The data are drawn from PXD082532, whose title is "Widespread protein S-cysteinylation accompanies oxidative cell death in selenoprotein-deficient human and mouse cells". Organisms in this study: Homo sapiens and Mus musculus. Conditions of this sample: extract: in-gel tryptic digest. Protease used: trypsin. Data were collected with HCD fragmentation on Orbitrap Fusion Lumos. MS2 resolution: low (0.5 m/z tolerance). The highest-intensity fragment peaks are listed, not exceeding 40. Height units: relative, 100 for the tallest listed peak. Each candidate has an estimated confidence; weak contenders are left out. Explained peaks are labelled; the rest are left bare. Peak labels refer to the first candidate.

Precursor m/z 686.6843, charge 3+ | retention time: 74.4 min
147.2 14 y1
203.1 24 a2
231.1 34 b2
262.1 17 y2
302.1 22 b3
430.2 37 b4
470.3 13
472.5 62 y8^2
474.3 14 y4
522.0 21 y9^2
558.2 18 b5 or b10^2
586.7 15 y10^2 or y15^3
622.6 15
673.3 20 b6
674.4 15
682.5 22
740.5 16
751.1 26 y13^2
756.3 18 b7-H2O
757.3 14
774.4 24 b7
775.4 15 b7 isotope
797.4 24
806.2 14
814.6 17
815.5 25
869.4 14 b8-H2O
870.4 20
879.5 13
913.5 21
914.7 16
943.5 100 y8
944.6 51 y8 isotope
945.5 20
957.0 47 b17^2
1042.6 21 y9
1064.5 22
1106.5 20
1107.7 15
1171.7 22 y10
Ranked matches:
1) (+26)-FGAQQDTIEVPEKDLVDK	highly likely, 90%
Calculated monoisotopic mass: 2057.0317 Da; From protein: DNA replication licensing factor MCM2 (MCM2, P49736); Protein positions: 851-868; Protein's organism: Homo sapiens; Stretches of unproven order: F1-G2, P11-D14, L15-V16